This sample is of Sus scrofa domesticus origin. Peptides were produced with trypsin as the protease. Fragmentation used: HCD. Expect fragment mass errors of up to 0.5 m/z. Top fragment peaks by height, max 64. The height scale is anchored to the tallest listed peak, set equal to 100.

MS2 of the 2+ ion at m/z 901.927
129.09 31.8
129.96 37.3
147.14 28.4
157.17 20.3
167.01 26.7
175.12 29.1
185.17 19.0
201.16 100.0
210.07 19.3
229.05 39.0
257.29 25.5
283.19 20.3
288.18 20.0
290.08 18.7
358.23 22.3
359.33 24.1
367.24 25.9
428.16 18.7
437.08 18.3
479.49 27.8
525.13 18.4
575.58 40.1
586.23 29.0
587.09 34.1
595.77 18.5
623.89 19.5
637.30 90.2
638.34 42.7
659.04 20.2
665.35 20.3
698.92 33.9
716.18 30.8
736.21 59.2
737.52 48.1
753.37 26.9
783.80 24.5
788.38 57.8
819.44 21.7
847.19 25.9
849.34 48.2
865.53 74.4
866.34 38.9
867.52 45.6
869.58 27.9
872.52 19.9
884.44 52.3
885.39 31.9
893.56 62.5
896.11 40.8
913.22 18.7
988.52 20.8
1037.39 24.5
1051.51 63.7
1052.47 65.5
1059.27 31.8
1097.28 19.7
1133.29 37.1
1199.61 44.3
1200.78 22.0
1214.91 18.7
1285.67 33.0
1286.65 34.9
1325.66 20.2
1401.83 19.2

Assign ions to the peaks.
y1 = 175.12, y5 = 637.30, y6 = 736.21, y7 = 865.53, y8 = 1051.51, y10 = 1285.67, b2 = 229.05, y1-H2O = 157.17, b6-H2O = 587.09, a2 = 201.16, a3 = 288.18, y5 M+1 = 638.34, y7 M+1 = 866.34

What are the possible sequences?
1) EVSSDSFWEVGNYKR 99%

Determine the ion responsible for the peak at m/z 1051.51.
The signal at m/z 1051.51 is annotated y8: the last 8 residues (WEVGNYKR), charge 1+.

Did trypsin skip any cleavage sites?
1 (after K14).

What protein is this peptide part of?
Protein kinase C and casein kinase substrate in neurons 2 (PACSIN2, A0A8D1LYW3), residues 12 to 26 (shared; other genes: 2).

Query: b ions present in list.
b2.